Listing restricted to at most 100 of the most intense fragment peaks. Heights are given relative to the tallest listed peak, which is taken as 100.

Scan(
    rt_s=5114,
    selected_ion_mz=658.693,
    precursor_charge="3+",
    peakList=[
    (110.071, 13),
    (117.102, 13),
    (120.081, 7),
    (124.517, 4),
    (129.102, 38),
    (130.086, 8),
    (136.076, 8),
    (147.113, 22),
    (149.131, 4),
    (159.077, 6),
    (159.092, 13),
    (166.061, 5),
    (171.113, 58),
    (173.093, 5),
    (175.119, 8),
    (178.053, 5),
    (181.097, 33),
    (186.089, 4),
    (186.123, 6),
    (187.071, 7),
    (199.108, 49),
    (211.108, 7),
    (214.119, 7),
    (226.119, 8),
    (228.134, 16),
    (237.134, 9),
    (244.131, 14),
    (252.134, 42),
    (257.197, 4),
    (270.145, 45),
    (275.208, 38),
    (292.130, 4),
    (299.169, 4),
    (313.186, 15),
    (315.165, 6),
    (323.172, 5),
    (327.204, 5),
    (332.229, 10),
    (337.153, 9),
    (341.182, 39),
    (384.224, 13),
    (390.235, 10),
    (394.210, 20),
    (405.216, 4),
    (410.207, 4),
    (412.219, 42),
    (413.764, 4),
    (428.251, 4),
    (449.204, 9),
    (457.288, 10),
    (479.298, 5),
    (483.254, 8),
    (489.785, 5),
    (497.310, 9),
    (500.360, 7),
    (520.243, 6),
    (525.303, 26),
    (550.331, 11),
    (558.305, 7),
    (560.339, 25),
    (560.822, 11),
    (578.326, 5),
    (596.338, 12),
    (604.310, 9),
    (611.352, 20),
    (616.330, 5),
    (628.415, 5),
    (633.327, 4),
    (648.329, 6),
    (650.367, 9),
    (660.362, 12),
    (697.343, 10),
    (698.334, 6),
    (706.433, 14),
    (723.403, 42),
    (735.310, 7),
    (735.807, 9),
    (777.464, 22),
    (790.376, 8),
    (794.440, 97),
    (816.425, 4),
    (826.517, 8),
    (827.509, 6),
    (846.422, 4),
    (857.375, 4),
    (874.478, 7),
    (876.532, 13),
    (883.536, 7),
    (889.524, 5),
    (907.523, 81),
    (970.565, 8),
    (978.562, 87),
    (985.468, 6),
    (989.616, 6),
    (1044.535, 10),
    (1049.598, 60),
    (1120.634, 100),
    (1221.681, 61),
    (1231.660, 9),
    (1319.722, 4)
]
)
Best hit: VQGGALEDSQLVAGVAFK(cam)K
Match probability: 0.35
Observed mass: 1973.057 Da
Assignments: 120.081 is imm(F), 129.102 is y1-H2O, 130.086 is y1-NH3, 147.113 is y1, 211.108 is b2-NH3, 228.134 is b2, 332.229 is y2, 479.298 is y3, 550.331 is y4, 660.362 is y12^2+, 706.433 is y6, 777.464 is y7, 876.532 is y8, 985.468 is b10, 989.616 is y9, 1319.722 is y12

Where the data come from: Protease: trypsin. Fragmentation was done with HCD.